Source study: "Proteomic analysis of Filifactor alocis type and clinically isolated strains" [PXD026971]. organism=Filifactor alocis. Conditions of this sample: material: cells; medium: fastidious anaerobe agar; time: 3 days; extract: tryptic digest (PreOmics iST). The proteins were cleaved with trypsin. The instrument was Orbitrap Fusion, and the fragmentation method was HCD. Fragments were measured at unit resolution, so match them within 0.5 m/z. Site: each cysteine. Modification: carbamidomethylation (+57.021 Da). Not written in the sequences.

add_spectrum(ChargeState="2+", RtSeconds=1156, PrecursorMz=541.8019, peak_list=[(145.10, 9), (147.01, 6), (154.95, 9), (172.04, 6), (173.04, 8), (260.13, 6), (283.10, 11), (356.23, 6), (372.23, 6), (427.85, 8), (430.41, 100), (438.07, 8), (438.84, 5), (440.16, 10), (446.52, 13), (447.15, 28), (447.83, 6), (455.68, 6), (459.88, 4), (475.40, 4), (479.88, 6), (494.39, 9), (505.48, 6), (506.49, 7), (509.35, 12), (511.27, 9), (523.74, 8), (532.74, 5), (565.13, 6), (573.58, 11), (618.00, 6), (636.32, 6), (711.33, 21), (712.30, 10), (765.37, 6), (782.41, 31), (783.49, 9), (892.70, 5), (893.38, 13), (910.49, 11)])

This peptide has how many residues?
Residues: 10.

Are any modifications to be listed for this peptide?
No, nothing to report.

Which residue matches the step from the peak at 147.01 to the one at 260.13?
Gap 113.12: leucine or isoleucine (L/I), residue mass 113.08.

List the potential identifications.
ATQASLNHIK [very strong]

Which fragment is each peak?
{"145.10": "a2", "147.01": "y1", "154.95": "b2-H2O", "173.04": "b2", "260.13": "y2", "283.10": "b3-H2O", "356.23": "y6++", "372.23": "b4", "455.68": "y8++", "506.49": "y9++", "511.27": "y4", "532.74": "precursor-H2O++", "711.33": "y6", "712.30": "y6 isotope", "765.37": "y7-NH3", "782.41": "y7", "783.49": "y7 isotope", "893.38": "y8-NH3", "910.49": "y8"}

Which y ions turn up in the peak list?
y1, y2, y4, y6, y7, y8 and y9.

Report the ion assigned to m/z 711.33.
m/z 711.33, ion y6, the last 6 residues (SLNHIK), charge 1+.

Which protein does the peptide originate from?
Endoribonuclease L-PSP (HMPREF0389_00588, D6GSN0), residues 49 to 58.